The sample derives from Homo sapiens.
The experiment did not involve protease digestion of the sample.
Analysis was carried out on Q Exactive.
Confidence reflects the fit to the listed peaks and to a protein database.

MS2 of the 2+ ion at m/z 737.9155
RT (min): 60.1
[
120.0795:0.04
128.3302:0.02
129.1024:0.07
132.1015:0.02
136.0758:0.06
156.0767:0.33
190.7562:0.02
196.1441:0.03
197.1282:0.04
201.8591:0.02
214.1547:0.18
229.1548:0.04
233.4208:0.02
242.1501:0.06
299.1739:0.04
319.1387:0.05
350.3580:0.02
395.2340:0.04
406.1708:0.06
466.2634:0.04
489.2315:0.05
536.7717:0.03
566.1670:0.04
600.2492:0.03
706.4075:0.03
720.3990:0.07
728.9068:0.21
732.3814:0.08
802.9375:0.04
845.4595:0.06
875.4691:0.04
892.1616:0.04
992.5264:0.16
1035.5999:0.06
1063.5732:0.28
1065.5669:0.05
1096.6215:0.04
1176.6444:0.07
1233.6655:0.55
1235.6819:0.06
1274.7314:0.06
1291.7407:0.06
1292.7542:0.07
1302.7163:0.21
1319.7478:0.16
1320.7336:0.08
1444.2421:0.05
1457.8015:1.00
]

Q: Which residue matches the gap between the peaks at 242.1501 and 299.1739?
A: The spacing of 57.0238 matches glycine (G), whose residue mass is 57.0215.

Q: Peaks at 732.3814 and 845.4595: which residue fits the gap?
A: The difference is 113.0781, which corresponds to leucine or isoleucine (L/I), residue mass 113.0841.

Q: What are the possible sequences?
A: QLGLAFLRGLSYH, confident

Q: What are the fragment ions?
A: {"120.0795": "imm. F", "136.0758": "imm. Y", "156.0767": "y1", "214.1547": "a2", "242.1501": "b2", "299.1739": "b3", "319.1387": "y2", "395.2340": "b4-NH3", "406.1708": "y3", "466.2634": "b5-NH3", "728.9068": "precursor-H2O++", "732.3814": "y6", "845.4595": "y7", "992.5264": "y8", "1063.5732": "y9", "1176.6444": "y10", "1233.6655": "y11", "1302.7163": "b12-NH3", "1319.7478": "b12"}

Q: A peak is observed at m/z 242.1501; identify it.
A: The ion b2 accounts for m/z 242.1501: the first 2 residues (QL), charge 1+.

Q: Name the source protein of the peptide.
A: Tumor necrosis factor ligand superfamily member 14 (TNFSF14, O43557), residues 117 to 129.

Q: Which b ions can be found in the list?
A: b2, b3 and b12.